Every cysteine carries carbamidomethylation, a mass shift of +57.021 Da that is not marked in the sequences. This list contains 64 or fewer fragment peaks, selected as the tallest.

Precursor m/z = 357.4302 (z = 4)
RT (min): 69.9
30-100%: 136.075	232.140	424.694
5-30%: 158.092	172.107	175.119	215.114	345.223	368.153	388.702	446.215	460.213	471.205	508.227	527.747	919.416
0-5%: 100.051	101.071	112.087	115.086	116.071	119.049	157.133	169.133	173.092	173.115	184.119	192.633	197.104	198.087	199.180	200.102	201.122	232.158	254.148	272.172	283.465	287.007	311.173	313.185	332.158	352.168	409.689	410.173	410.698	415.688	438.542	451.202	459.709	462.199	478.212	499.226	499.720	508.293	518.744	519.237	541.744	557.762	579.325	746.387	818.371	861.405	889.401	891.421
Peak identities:
| m/z | ion |
|---|---|
| 175.12 | y1 +R |
| 232.14 | y2 +G |
| 345.22 | y3 +L |
| 173.12 | y3++ |
| 508.29 | y4 +Y |
| 579.33 | y5 +A |
| 410.17 | y7++ +SD(ca) |
| 459.71 | y8++ +V |
| 508.23 | y9++ +P |
| 557.76 | y10++ +V |
| 313.19 | b3 +IAQ |
| 919.42 | b9 |
| 158.09 | y1-NH3 |
| 215.11 | y2-NH3 |
| 499.23 | y9-H2O++ |
| 499.72 | y9-NH3++ |
| 157.13 | a2 |
| 891.42 | a9 |
| 101.07 | Q immonium |
| 112.09 | R-NH3 immonium |
| 136.08 | Y immonium |
Proposed sequence: IAQVPVSDAYLGR with a calcium ion in place of two protons (+37.947 Da) (unlocalised)
Chance of being right: 90%
Measured neutral mass: 1425.692 Da

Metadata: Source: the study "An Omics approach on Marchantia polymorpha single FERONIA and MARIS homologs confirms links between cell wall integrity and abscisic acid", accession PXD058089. Species sampled: Marchantia polymorpha. Recorded for this sample: run type: fraction series; material: thallus with rhizoids; pooled conditions: Tak-1, Tak-2, Mpfer-1, Mpmri-1; extract: strong cation exchange fractionation; fraction: SCX fraction 5. Cleavage enzyme: trypsin. Fragmentation: HCD; instrument: Q Exactive Plus.